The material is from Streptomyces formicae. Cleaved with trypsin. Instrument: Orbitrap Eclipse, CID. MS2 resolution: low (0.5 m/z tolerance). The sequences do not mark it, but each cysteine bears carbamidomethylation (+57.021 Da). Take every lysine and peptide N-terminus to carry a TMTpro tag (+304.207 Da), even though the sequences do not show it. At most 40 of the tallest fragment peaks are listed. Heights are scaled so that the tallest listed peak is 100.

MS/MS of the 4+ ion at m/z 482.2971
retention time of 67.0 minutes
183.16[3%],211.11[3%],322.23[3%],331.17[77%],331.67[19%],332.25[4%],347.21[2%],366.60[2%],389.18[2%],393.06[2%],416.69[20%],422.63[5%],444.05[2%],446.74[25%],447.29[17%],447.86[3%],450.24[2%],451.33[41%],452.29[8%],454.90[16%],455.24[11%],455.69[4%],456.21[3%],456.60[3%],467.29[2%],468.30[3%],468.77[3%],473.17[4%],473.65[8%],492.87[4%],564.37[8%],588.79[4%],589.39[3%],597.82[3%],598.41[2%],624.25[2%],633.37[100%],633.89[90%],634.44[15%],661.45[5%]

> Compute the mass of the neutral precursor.
1925.159 Da, calculated as (m/z − 1.00728) × 4.

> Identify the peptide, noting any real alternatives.
  RLQEIYSAPIK | 99%

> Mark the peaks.
y3++ at 331.17, b4++ at 416.69, y1+ at 451.33, y1+ M+1 at 452.29, y2+ at 564.37, b7++ at 597.82, b8++ at 633.37, y3+ at 661.45